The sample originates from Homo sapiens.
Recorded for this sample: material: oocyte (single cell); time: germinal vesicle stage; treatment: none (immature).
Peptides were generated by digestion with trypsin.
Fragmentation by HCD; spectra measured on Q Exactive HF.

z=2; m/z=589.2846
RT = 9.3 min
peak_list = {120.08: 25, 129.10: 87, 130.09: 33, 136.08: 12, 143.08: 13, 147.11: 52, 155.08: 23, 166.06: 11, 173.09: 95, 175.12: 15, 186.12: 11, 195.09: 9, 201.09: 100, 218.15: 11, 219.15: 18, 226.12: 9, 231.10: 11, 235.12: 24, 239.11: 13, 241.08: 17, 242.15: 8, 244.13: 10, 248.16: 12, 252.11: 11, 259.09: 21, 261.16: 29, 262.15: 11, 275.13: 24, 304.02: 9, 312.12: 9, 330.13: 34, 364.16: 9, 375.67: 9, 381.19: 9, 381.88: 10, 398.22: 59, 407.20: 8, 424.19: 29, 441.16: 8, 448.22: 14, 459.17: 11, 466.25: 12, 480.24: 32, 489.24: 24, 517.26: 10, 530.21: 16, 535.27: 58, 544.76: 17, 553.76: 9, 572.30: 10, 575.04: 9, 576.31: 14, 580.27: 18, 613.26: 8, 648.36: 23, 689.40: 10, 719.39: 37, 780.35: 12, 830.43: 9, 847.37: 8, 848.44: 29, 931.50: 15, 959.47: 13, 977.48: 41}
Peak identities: 147.11 (y1+), 261.16 (y2+), 398.22 (y3+), 535.27 (y4+), 648.36 (y5+), 719.39 (y6+), 848.44 (y7+), 977.48 (y8+), 489.24 (y8++), 553.76 (y9++), 201.09 (b2+), 330.13 (b3+), 459.17 (b4+), 530.21 (b5+), 780.35 (b7+), 129.10 (y1-H2O+), 130.09 (y1-NH3+), 244.13 (y2-NH3+), 381.19 (y3-NH3+), 517.26 (y4-H2O+), 830.43 (y7-H2O+), 959.47 (y8-H2O+), 480.24 (y8-H2O++), 544.76 (y9-H2O++), 312.12 (b3-H2O+), 441.16 (b4-H2O+), 173.09 (a2+), 580.27 (prec-H2O++), 231.10 (int EE-CO), 241.08 (int EE-H2O), 252.11 (int HN), 259.09 (int EE), 275.13 (int HH)
Match: AEEEAIHHNK, probability 99%
PTMs: none
Theoretical neutral mass: 1176.5523 Da
Error: +1.9 ppm
Backbone bonds with an ion: 9 of 9
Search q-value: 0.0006
From protein: L-lactate dehydrogenase A-like 6A (LDHAL6A, Q6ZMR3)
Protein positions: 13-22
Species: Homo sapiens